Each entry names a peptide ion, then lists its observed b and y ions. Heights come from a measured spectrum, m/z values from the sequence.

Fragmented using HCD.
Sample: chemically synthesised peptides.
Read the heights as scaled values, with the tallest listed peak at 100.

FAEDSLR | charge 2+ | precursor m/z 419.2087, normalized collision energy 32
MZ = 175.119 | y = 18 | annotation = y1
MZ = 219.113 | y = 20 | annotation = b2
MZ = 288.203 | y = 4 | annotation = y2
MZ = 375.235 | y = 45 | annotation = y3
MZ = 490.262 | y = 36 | annotation = y4
MZ = 619.305 | y = 100 | annotation = y5
MZ = 690.342 | y = 86 | annotation = y6

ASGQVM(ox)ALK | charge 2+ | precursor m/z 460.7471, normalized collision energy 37
MZ = 147.113 | y = 100 | annotation = y1
MZ = 159.076 | y = 96 | annotation = b2
MZ = 260.197 | y = 47 | annotation = y2
MZ = 331.234 | y = 68 | annotation = y3
MZ = 478.269 | y = 80 | annotation = y4
MZ = 577.338 | y = 92 | annotation = y5
MZ = 705.396 | y = 16 | annotation = y6
MZ = 762.418 | y = 49 | annotation = y7
MZ = 774.381 | y = 96 | annotation = b8
MZ = 849.450 | y = 12 | annotation = y8

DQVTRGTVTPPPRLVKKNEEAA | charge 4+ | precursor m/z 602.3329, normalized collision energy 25
MZ = 161.092 | y = 1 | annotation = y2
MZ = 244.093 | y = 30 | annotation = b2
MZ = 343.161 | y = 4 | annotation = b3
MZ = 379.693 | y = 5 | annotation = b7 2+
MZ = 429.227 | y = 4 | annotation = b8 2+
MZ = 479.751 | y = 12 | annotation = b9 2+
MZ = 483.612 | y = 20 | annotation = y13 3+
MZ = 517.295 | y = 10 | annotation = y14 3+
MZ = 550.318 | y = 1 | annotation = y15 3+
MZ = 627.862 | y = 1 | annotation = y11 2+
MZ = 655.041 | y = 2 | annotation = y18 3+
MZ = 657.331 | y = 1 | annotation = b6
MZ = 676.388 | y = 14 | annotation = y12 2+
MZ = 688.724 | y = 33 | annotation = y19 3+
MZ = 721.746 | y = 100 | annotation = y20 3+
MZ = 724.915 | y = 92 | annotation = y13 2+
MZ = 749.413 | y = 2 | annotation = b20 3+
MZ = 758.379 | y = 8 | annotation = b7
MZ = 773.092 | y = 4 | annotation = b21 3+
MZ = 775.438 | y = 30 | annotation = y14 2+
MZ = 824.973 | y = 6 | annotation = y15 2+
MZ = 857.448 | y = 10 | annotation = b8
MZ = 958.495 | y = 4 | annotation = b9

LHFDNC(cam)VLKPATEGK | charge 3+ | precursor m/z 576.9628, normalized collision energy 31
MZ = 147.113 | y = 15 | annotation = y1
MZ = 204.134 | y = 37 | annotation = y2
MZ = 251.150 | y = 92 | annotation = b2
MZ = 301.661 | y = 6 | annotation = y6 2+
MZ = 314.148 | y = 5 | annotation = b5 2+
MZ = 333.177 | y = 6 | annotation = y3
MZ = 365.708 | y = 5 | annotation = y7 2+
MZ = 394.163 | y = 9 | annotation = b6 2+
MZ = 398.219 | y = 9 | annotation = b3
MZ = 434.225 | y = 12 | annotation = y4
MZ = 471.785 | y = 1 | annotation = y9 2+
MZ = 505.262 | y = 6 | annotation = y5
MZ = 513.246 | y = 4 | annotation = b4
MZ = 551.800 | y = 5 | annotation = y10 2+
MZ = 602.314 | y = 100 | annotation = y6
MZ = 608.821 | y = 17 | annotation = y11 2+
MZ = 612.813 | y = 1 | annotation = b10 2+
MZ = 627.289 | y = 8 | annotation = b5
MZ = 666.335 | y = 18 | annotation = y12 2+
MZ = 730.409 | y = 29 | annotation = y7
MZ = 739.869 | y = 73 | annotation = y13 2+
MZ = 787.319 | y = 20 | annotation = b6
MZ = 808.398 | y = 7 | annotation = y14 2+
MZ = 843.493 | y = 27 | annotation = y8
MZ = 886.388 | y = 19 | annotation = b7
MZ = 942.562 | y = 7 | annotation = y9
MZ = 999.472 | y = 11 | annotation = b8
MZ = 1102.593 | y = 2 | annotation = y10

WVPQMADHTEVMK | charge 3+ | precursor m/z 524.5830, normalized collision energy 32
MZ = 147.113 | y = 12 | annotation = y1
MZ = 278.153 | y = 15 | annotation = y2
MZ = 286.155 | y = 16 | annotation = b2
MZ = 372.689 | y = 3 | annotation = y6 2+
MZ = 377.222 | y = 5 | annotation = y3
MZ = 430.203 | y = 2 | annotation = y7 2+
MZ = 465.721 | y = 2 | annotation = y8 2+
MZ = 506.264 | y = 4 | annotation = y4
MZ = 531.241 | y = 5 | annotation = y9 2+
MZ = 595.271 | y = 8 | annotation = y10 2+
MZ = 598.264 | y = 2 | annotation = b10 2+
MZ = 607.312 | y = 7 | annotation = y5
MZ = 643.797 | y = 100 | annotation = y11 2+
MZ = 693.331 | y = 4 | annotation = y12 2+
MZ = 744.371 | y = 11 | annotation = y6
MZ = 859.398 | y = 8 | annotation = y7
MZ = 930.435 | y = 16 | annotation = y8
MZ = 1061.475 | y = 33 | annotation = y9
MZ = 1189.534 | y = 4 | annotation = y10

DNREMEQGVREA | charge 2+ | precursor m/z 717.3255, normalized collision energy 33
MZ = 375.199 | y = 2 | annotation = y3
MZ = 386.178 | y = 2 | annotation = b3
MZ = 515.221 | y = 1 | annotation = b4
MZ = 531.289 | y = 3 | annotation = y5
MZ = 602.791 | y = 3 | annotation = y10 2+
MZ = 608.280 | y = 7 | annotation = b10 2+
MZ = 646.261 | y = 2 | annotation = b5
MZ = 659.347 | y = 9 | annotation = y6
MZ = 659.812 | y = 100 | annotation = y11 2+
MZ = 672.802 | y = 3 | annotation = b11 2+
MZ = 775.304 | y = 5 | annotation = b6
MZ = 788.390 | y = 3 | annotation = y7
MZ = 903.362 | y = 2 | annotation = b7
MZ = 919.430 | y = 6 | annotation = y8
MZ = 960.384 | y = 3 | annotation = b8
MZ = 1048.473 | y = 4 | annotation = y9
MZ = 1059.452 | y = 3 | annotation = b9